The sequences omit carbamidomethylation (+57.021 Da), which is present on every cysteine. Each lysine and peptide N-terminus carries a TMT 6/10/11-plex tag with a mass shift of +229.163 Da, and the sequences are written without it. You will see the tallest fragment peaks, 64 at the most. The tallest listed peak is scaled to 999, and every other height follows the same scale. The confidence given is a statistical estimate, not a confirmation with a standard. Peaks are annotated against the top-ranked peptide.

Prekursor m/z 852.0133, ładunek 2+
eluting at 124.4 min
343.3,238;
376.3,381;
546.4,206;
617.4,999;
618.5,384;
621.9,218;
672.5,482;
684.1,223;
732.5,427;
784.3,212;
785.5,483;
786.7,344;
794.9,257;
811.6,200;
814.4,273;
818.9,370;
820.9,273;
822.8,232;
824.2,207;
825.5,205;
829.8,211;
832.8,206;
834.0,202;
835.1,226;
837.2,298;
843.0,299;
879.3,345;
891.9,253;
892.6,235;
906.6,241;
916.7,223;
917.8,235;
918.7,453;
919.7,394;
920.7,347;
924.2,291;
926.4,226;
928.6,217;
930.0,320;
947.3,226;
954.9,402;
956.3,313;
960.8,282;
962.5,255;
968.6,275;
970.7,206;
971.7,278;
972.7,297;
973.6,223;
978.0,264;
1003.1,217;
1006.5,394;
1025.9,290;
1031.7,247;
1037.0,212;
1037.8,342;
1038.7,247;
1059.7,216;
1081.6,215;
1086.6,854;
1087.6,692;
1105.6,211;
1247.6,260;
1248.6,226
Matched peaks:
mz,ion
376.3,y1
546.4,y3
617.4,y4
732.5,y5
918.7,y6
1031.7,y7
1247.6,y9
343.3,b1
672.5,b4
785.5,b5
971.7,b6
1086.6,b7
843.0,precursor-H2O++
618.5,y4 M+1
1087.6,b7 M+1
1248.6,y9 M+1
Call: LISELWDAGIK
Certainty: near certain
Chemical formula: C74[13C]8H133N15[15N]2O21; Monoisotopic mass: 1702.0071 Da; Matched intensity: 35%; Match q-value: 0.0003

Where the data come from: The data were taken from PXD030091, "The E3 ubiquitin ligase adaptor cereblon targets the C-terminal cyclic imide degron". Species in the dataset: Homo sapiens and Bos taurus. The study maps C-terminal cyclic imide post-translational modifications in proteins and tests whether the E3 ligase adaptor cereblon recognises them as degrons. Proteomes of tissues (red blood cells, bovine lens) and human cell lines were profiled by TMT-labelled quantitative proteomics to see how cereblon regulates these modifications globally. The sample: material: eye lens; extract: tryptic peptides, high-pH reversed-phase fraction; fraction: 4. The protease here was trypsin. Setup: Orbitrap Fusion Lumos, CID. Fragment masses are of low resolution, good to about 0.5 m/z.